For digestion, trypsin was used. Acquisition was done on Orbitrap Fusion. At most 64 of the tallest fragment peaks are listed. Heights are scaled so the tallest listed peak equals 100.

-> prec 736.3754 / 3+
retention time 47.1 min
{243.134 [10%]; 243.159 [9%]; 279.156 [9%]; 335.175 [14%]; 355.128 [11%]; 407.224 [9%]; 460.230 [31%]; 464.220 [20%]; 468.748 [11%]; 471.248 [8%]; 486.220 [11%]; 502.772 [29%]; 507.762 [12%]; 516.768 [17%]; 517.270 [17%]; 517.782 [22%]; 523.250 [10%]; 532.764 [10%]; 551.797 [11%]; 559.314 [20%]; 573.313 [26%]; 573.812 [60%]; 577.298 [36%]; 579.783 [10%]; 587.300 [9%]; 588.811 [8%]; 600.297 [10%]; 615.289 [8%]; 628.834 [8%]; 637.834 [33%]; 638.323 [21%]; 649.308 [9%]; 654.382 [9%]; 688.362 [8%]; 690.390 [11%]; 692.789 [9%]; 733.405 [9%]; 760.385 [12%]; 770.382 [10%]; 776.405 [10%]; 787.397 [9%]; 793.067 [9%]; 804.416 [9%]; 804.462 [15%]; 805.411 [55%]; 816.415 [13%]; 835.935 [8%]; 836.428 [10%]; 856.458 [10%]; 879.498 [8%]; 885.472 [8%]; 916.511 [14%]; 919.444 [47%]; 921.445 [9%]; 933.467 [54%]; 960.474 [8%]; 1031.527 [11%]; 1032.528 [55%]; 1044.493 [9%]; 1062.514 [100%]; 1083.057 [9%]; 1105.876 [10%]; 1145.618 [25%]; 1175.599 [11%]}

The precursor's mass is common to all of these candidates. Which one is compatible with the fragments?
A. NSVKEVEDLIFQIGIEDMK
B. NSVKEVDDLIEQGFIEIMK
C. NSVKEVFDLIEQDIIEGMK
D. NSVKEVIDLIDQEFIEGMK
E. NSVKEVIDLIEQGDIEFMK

Select C (NSVKEVFDLIEQDIIEGMK). How many b and y ions match? 4 for A, 0 for B, 16 for C, 4 for D and 1 for E.

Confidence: 0.99
Fragment ions: {"335.175": "y3", "464.220": "y4", "577.298": "y5", "690.390": "y6", "805.411": "y7", "933.467": "y8", "1062.514": "y9", "1175.599": "y10", "804.416": "b7", "919.444": "b8", "460.230": "b8^2", "1032.528": "b9", "516.768": "b9^2", "1145.618": "b10", "573.313": "b10^2", "637.834": "b11^2", "1044.493": "y9-18", "523.250": "y9-17^2", "579.783": "y10-17^2", "816.415": "y14-18^2", "787.397": "b7-17", "507.762": "b9-18^2", "628.834": "b11-18^2", "243.134": "internal IE", "486.220": "internal IEQD", "517.270": "b9^2 isotope"}